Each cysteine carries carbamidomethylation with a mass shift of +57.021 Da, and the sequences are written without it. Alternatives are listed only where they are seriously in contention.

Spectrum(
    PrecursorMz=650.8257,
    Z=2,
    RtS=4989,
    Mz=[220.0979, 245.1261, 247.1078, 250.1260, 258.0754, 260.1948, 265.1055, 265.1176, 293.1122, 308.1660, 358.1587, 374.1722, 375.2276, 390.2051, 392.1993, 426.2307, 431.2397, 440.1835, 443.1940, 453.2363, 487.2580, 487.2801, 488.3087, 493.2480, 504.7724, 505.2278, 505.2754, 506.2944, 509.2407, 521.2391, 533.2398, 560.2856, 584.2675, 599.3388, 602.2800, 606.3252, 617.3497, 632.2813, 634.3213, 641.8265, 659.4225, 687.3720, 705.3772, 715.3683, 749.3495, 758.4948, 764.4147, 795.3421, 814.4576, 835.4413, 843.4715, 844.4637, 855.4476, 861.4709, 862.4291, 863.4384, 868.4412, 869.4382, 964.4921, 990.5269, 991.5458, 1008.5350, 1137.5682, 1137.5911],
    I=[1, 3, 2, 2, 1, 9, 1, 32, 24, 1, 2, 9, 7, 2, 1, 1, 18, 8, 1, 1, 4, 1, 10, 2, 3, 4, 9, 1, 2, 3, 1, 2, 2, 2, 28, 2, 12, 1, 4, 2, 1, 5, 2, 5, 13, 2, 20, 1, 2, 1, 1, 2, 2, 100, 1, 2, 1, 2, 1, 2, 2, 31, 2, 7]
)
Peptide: YEFPFEIDLK
How sure: 0.99
PTMs: none; Formula: C64H89N11O18; Calculated mass: 1299.6387 Da; Explained intensity: 82%; Backbone bonds with an ion: 8 of 9; Protein: USP domain-containing protein (EDS130_LOCUS29627, A0A815CCW7); Protein positions: 276-285; Observed mass: 1299.637 Da
Fragment assignments: {"245.1261": "FP internal", "260.1948": "y2", "265.1176": "a2", "293.1122": "b2", "358.1587": "EID internal", "374.1722": "EFP internal", "375.2276": "y3", "390.2051": "FEI internal", "392.1993": "FPF internal", "431.2397": "y7 2+", "440.1835": "b3", "487.2580": "PFEI internal", "488.3087": "y4", "504.7724": "y8 2+", "505.2278": "FEID internal", "521.2391": "EFPF internal", "560.2856": "y9-H2O 2+", "599.3388": "y5-H2O", "602.2800": "PFEID internal", "617.3497": "y5", "641.8265": "p-H2O 2+", "715.3683": "PFEIDL internal", "764.4147": "y6", "795.3421": "b6-H2O", "843.4715": "y7-H2O", "861.4709": "y7", "990.5269": "y8-H2O", "1008.5350": "y8", "1137.5911": "y9"}

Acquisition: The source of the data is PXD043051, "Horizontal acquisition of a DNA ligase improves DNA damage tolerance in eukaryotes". Organism of origin: Adineta vaga. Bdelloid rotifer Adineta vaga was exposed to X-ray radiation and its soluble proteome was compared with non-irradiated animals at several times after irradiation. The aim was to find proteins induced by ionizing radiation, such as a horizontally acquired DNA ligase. The sample: material: whole animal soluble protein extract. The sample was digested using trypsin. MS/MS acquired on timsTOF Pro.